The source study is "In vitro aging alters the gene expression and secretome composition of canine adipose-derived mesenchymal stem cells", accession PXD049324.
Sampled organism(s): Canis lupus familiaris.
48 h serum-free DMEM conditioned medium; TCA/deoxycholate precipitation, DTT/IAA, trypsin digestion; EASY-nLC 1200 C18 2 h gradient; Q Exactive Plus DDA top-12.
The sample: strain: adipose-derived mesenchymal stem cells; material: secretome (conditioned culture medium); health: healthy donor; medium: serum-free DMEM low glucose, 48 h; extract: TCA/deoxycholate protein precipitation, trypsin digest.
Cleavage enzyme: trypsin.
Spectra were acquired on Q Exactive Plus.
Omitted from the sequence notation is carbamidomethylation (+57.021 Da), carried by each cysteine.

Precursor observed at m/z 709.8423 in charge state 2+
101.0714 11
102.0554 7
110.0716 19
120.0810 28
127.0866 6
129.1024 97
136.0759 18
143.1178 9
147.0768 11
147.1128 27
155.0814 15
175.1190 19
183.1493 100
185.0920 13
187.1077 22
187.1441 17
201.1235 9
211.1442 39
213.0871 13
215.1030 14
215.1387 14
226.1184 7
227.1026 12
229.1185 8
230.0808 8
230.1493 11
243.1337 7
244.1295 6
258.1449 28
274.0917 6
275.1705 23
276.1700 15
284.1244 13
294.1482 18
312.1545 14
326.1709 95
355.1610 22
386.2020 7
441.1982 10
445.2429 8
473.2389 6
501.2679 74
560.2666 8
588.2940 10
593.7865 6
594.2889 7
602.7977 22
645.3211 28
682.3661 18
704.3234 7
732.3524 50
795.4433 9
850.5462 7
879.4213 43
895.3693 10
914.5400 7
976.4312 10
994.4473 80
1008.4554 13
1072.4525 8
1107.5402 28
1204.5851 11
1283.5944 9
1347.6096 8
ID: VDPLDFSGSPEQK
Estimated confidence: 99%
Mods: none; Calculated monoisotopic mass: 1417.6725 Da; Intensity explained: 76%; Observed mass: 1417.670 Da; Residues whose order the peaks leave open: V1-D2, P10-E11
Fragment matches:
Imm-Q	101.0714
Imm-E	102.0554
Imm-F	120.0810
y1-H2O	129.1024
y1	147.1128
int. PL-CO	183.1493
int. SP	185.0920
a2	187.1077
int. LD-CO	201.1235
int. PL	211.1442
int. DP	213.0871
b2	215.1030
int. PE	227.1026
int. LD	229.1185
y2-NH3	258.1449
y2	275.1705
b3-H2O	294.1482
b3	312.1545
int. DPL	326.1709
int. PEQ	355.1610
y3-H2O	386.2020
int. DPLD	441.1982
int. PLDF	473.2389
y4	501.2679
y5	588.2940
y11-H2O²⁺	593.7865
y11-NH3²⁺	594.2889
y11²⁺	602.7977
y6	645.3211
y7	732.3524
y8	879.4213
y9-H2O	976.4312
y9	994.4473
y10	1107.5402
y11	1204.5851